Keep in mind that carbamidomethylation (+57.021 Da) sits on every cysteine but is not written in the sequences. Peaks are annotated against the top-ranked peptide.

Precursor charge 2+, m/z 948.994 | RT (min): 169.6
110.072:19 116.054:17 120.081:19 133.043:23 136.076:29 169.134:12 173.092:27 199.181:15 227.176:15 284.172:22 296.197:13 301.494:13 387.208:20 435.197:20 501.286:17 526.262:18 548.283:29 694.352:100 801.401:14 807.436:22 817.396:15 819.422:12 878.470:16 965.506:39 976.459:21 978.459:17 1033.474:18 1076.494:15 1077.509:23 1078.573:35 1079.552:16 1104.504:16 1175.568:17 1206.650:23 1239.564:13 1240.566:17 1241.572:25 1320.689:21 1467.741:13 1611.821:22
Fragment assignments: y7 694.352, y10 965.506, PAHEL internal 548.283, b2 173.092, y13 1206.650, y17 1611.821, y8 807.436, y14 1320.689, PAHE internal 435.197, imm F 120.081, imm H 110.072, y5 526.262, y9 878.470, b17 2+ 819.422
Possible identities:
1. TAIGSFNGALSALPAHELGA, 99%
Mods: none; Monoisotopic mass: 1895.9741 Da; Share of listed intensity explained: 45%; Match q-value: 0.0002; Neutral mass: 1895.973 Da

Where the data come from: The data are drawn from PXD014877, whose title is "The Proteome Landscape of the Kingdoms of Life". Sample conditions: organism: Gallus gallus; fraction: high-pH fraction 7. The digesting enzyme was trypsin. Spectra were acquired by HCD fragmentation; the instrument was Q Exactive.